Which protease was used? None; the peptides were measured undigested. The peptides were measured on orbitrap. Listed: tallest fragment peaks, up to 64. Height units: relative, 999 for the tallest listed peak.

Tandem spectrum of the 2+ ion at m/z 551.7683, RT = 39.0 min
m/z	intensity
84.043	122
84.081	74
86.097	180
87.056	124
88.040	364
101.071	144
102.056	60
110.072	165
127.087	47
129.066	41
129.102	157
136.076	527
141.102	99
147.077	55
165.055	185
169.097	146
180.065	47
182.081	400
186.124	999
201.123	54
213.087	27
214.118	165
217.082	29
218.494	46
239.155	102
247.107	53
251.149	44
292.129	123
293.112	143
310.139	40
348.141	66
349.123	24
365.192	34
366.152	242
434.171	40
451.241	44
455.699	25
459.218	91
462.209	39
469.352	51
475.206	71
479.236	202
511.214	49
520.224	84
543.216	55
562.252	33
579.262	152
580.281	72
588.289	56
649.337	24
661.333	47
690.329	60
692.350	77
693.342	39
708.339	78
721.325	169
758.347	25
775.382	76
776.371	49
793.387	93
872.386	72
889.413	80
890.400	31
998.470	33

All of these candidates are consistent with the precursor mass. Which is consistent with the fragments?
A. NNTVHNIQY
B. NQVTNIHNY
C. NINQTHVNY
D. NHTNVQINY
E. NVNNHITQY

Chosen: E (NVNNHITQY). Matched ions (b and y): 3 for A, 1 for B, 2 for C, 1 for D and 9 for E.

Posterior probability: 0.99
Peak labels:
* 186.124 = a2
* 136.076 = immonium Y
* 182.081 = y1
* 366.152 = internal NNH
* 479.236 = internal NNHI
* 86.097 = immonium L/I
* 110.072 = immonium H
* 214.118 = b2
* 579.262 = b5
* 101.071 = immonium Q
* 293.112 = y2-NH3
* 87.056 = a1
* 292.129 = y2-H2O
* 84.043 = immonium Q-NH3
* 793.387 = b7
* 889.413 = y7
* 692.350 = b6
* 775.382 = y6
* 872.386 = y7-NH3
* 776.371 = b7-NH3
* 661.333 = y5
* 251.149 = internal HI
* 310.139 = y2
* 365.192 = internal NHI
* 758.347 = y6-NH3